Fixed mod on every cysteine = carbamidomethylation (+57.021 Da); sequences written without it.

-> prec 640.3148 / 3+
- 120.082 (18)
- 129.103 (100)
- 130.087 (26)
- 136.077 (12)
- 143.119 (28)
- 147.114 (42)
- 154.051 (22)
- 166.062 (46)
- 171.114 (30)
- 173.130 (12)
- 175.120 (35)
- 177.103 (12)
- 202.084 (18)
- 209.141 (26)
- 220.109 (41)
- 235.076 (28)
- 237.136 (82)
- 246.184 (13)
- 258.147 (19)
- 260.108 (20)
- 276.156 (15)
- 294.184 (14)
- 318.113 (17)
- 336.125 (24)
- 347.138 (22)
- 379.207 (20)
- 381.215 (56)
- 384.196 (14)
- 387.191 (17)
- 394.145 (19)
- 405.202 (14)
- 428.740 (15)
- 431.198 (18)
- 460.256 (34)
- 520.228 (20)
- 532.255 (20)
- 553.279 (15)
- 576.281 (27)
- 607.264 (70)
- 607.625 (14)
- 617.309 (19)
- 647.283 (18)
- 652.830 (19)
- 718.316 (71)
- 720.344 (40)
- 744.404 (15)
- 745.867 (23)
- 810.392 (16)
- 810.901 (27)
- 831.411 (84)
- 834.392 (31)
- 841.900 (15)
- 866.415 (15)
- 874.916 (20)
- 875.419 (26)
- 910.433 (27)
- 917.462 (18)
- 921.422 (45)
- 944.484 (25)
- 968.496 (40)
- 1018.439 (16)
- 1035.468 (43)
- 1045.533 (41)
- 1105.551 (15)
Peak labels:
mz,ion
147.11,y1
276.16,y2
405.20,y3
520.23,y4
607.26,y5
720.34,y6
834.39,y7
921.42,y8
1035.47,y9
841.90,y15 2+
910.43,y16 2+
237.14,b2
129.10,y1-H2O
130.09,y1-NH3
258.15,y2-H2O
387.19,y3-H2O
1018.44,y9-NH3
384.20,b7-H2O 2+
209.14,a2
120.08,F immonium
First choice: VHGFKDTVNSNLSDEEK [99%]
Mods: none; Formula: C81H127N23O31; Calculated monoisotopic mass: 1917.9068 Da; Mass error: +8.2 ppm; Intensity explained: 38%; Backbone bonds with an ion: 11 of 16; Order not fixed by the main ion series: G3-V8

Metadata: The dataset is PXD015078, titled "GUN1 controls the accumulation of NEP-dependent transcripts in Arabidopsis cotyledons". Sample organism: Arabidopsis thaliana. Experimental condition: strain: Col-0; genotype: wild type; material: seedlings (cotyledons); treatment: lincomycin; time: 6 days after sowing; extract: soluble protein fraction. The protease here was trypsin. Acquisition instrument: Q Exactive.